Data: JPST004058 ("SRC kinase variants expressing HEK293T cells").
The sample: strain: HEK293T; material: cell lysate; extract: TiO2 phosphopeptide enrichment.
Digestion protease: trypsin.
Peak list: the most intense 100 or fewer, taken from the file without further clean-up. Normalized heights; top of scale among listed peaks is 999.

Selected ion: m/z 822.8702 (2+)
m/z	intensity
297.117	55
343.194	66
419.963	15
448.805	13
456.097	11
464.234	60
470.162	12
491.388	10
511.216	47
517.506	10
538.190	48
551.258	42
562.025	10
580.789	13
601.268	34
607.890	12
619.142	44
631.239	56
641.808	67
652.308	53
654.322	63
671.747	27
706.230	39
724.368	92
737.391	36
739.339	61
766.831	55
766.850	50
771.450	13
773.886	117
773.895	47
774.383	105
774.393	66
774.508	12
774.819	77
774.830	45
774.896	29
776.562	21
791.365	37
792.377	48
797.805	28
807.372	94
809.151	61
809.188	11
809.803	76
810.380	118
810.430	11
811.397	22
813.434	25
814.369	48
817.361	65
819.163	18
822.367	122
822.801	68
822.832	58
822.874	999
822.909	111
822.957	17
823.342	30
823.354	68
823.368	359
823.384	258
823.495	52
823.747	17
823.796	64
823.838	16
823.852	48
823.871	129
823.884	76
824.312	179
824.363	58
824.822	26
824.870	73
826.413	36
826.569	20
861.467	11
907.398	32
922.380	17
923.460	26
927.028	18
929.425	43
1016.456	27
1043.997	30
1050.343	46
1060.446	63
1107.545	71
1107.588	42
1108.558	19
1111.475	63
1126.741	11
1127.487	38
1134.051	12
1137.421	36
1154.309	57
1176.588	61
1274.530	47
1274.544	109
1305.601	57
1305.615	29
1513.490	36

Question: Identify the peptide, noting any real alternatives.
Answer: {"LGAES(ph)PSIASTSSTEK": 0.99}

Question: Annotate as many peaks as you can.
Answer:
- 464.234: y4+
- 538.190: b5+
- 551.258: y5+
- 652.308: y6+
- 737.391: b8-H3PO4+
- 739.339: y7+
- 773.886: p-H3PO4++
- 774.383: p-H3PO4++ M+1
- 774.393: p-H3PO4++ M+1
- 792.377: y8-H2O+
- 810.380: y8+
- 814.369: p-NH3++
- 923.460: y9+
- 1107.545: y11+
- 1108.558: y11+ M+1
- 1176.588: y12-H3PO4+
- 1274.544: y12+
- 1305.615: y13-H3PO4+

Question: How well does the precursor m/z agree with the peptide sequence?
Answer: m/z (calc) = 822.8718; error = -2.0 ppm.

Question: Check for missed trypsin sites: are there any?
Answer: None.

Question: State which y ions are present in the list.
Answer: y4, y5, y6, y7, y8, y9, y11 and y12.

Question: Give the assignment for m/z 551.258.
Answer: The ion y5+ gives the peak at m/z 551.258; it corresponds to the last 5 residues (SSTEK), charge 1+.